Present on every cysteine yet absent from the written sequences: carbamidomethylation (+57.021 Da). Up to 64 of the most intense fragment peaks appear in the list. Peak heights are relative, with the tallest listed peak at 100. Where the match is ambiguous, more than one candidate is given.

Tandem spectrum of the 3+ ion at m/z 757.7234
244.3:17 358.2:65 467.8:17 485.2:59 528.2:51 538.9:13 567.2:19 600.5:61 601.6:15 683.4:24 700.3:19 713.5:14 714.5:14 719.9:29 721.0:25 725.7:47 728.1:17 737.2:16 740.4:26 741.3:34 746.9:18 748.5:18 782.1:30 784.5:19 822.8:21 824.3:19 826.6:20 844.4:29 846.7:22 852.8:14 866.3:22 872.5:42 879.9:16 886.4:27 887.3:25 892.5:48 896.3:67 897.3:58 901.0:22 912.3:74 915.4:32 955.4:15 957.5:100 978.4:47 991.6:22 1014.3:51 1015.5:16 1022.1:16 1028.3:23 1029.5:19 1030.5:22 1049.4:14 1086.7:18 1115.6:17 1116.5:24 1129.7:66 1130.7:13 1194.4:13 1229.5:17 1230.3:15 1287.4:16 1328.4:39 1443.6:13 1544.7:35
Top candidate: NNEGDAVVINANYAVQAGLNPK
Chance of being right: 0.99
PTMs: none | Calculated mass: 2270.1291 Da | Error: +8.5 ppm | Taxon: Lactiplantibacillus plantarum
Explained peaks:
244.3	y2
358.2	y3
528.2	y5
826.6	y8
737.2	y14²⁺
1022.1	y20²⁺
700.3	b7
912.3	b9
1544.7	b15
872.5	b17²⁺
901.0	b18²⁺
1014.3	b20²⁺
957.5	y19²⁺ or b19²⁺

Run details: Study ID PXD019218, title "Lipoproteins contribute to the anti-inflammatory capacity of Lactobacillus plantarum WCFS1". The sample material stems from Lactiplantibacillus plantarum WCFS1. Sample details: strain: WCFS1; material: culture supernatant proteins; medium: chemically defined medium; extract: TCA precipitation, SDS-PAGE gel slices; genotype: lgt deletion mutant; fraction: gel slice 5. Protein digestion was performed with trypsin. The mass spectrometer used was LTQ Orbitrap, with CID as the fragmentation method. Fragment tolerance: 0.5 m/z.